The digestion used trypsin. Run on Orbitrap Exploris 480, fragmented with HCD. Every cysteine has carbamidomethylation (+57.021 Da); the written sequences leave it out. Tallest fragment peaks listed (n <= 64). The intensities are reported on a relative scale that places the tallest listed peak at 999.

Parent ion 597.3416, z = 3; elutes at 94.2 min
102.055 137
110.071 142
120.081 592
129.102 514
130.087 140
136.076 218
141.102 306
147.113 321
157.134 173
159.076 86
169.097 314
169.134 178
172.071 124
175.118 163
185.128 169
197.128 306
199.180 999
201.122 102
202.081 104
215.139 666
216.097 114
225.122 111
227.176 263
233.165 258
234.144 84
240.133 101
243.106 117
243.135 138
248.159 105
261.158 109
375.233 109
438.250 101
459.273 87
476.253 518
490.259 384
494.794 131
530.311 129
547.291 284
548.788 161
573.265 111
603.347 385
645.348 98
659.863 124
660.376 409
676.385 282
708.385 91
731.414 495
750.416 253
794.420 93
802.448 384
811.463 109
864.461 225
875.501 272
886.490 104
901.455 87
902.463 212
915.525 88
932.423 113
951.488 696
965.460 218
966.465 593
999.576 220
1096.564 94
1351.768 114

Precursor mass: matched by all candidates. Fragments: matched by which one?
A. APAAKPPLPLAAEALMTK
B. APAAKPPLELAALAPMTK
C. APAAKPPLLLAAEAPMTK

B, that is, APAAKPPLELAALAPMTK. Matched b and y ions: 7 for A, 17 for B and 9 for C.

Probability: 0.90
Peak identities: imm(E) 102.055, y1-H2O 129.102, y1-NH3 130.087, a2 141.102, y1 147.113, b2 169.097, b3 240.133, y2 248.159, b9(2+) 438.250, y4 476.253, b10(2+) 494.794, b11(2+) 530.311, y5 547.291, y6 660.376, y13(2+) 676.385, y7 731.414, y8 802.448, y16(2+) 811.463, b9 875.501, y9 915.525, y13 1351.768
Further peaks fit a co-eluting peptide: EISNFIDLSR, charge 2, m/z 597.31; its peaks: y1 175.118, b2 243.135, y3 375.233, y4 490.259, y5 603.347, y6 750.416, y7 864.461, y8 951.488